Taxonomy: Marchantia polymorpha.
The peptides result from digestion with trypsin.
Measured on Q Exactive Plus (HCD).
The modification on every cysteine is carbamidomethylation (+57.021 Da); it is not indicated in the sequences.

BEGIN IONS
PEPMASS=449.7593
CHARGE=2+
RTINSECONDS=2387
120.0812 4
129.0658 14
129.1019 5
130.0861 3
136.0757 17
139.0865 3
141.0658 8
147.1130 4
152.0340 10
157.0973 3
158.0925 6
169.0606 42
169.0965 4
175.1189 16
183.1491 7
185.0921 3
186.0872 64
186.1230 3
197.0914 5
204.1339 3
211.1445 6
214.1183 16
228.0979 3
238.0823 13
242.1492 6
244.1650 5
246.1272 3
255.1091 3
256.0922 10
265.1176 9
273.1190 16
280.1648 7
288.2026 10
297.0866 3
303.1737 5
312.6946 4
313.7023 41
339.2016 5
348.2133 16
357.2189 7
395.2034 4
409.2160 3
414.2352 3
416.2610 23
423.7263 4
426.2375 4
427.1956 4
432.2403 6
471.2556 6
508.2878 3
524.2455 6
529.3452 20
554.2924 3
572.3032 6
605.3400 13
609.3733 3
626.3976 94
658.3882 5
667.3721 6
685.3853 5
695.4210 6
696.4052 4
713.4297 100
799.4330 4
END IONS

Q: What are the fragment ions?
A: 157.0973 = SP-CO internal, 158.0925 = a2, 169.0606 = b2-NH3, 175.1189 = y1, 183.1491 = PL-CO internal, 185.0921 = SP internal, 186.0872 = b2, 211.1445 = PL internal, 242.1492 = LQ internal, 255.1091 = b3-H2O, 256.0922 = b3-NH3, 273.1190 = b3, 288.2026 = y2, 313.7023 = y5(2+), 339.2016 = PLQ internal, 348.2133 = y6-H2O(2+), 357.2189 = y6(2+), 416.2610 = y3, 426.2375 = QSPL internal, 529.3452 = y4, 609.3733 = y5-NH3, 626.3976 = y5, 695.4210 = y6-H2O, 696.4052 = y6-NH3, 713.4297 = y6

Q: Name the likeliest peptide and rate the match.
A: GQSPLQIR
Chance of being right: 0.99

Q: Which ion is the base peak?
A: The m/z 713.4297 peak is y6, meaning the last 6 residues (SPLQIR), charge 1+.

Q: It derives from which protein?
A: GDSL esterase/lipase (AXG93_1504s1270, A0A176VNT9), residues 177 to 184.

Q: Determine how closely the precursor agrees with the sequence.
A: Taking 449.7589 as the calculated m/z, the error equals +0.9 ppm.